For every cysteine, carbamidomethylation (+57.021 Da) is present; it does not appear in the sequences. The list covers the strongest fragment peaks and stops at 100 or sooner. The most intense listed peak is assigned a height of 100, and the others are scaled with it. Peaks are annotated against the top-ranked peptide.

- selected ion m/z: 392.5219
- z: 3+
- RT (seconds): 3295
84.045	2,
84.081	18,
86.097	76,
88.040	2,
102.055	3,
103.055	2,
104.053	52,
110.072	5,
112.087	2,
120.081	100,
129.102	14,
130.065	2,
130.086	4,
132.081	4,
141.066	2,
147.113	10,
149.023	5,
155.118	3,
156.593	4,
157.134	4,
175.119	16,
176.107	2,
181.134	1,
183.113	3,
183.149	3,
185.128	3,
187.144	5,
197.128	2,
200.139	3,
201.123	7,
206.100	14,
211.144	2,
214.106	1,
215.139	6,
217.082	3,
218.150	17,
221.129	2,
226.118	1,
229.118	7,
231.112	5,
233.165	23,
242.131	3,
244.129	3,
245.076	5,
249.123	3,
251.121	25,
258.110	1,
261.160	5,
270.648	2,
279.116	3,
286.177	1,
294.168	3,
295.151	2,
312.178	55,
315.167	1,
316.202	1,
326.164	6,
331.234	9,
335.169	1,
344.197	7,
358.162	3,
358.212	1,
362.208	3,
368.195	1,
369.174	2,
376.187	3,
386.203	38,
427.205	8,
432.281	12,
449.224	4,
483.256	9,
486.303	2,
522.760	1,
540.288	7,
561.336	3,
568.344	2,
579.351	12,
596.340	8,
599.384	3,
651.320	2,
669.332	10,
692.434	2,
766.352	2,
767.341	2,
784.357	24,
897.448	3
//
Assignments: 175.119: y1 | 312.178: y2 | 156.593: y2^2+ | 427.205: y3 | 214.106: y3^2+ | 540.288: y4 | 270.648: y4^2+ | 669.332: y5 | 335.169: y5^2+ | 784.357: y6 | 897.448: y7 | 449.224: y7^2+ | 522.760: y8^2+ | 279.116: b2 | 294.168: y2-H2O | 295.151: y2-NH3 | 651.320: y5-H2O | 326.164: y5-H2O^2+ | 766.352: y6-H2O | 251.121: a2 | 201.123: int LD-CO | 217.082: int DE-CO | 229.118: int LD | 233.165: int FL-CO | 245.076: int DE | 261.160: int FL | 358.162: int LDE | 376.187: int FLD | 84.045: immonium E-H2O | 86.097: immonium L/I | 88.040: immonium D | 102.055: immonium E | 104.053: immonium M | 110.072: immonium H | 112.087: immonium R-NH3 | 120.081: immonium F
Top candidate: MFLDELDHR - 99%
Molecular formula: C51H78N14O16S; Cleavages seen: 8 of 8; Organism: Myxococcus xanthus; Neutral mass: 1174.544 Da; Order not shown by the fragments: none
Likely interfering peptide: KDAAPLFTLAK/3 at m/z 392.23, with 147.113: y1 | 218.150: y2 | 244.129: b2 | 315.167: b3 | 331.234: y3 | 386.203: b4 | 432.281: y4 | 483.256: b5 | 579.351: y5 | 596.340: b6 | 692.434: y6

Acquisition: organism=Myxococcus xanthus DK 1622. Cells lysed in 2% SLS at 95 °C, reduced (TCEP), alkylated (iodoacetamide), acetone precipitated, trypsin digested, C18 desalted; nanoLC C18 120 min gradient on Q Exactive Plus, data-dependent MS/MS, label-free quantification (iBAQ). Recorded for this sample: strain: DK1622 derivative. The protease used was trypsin.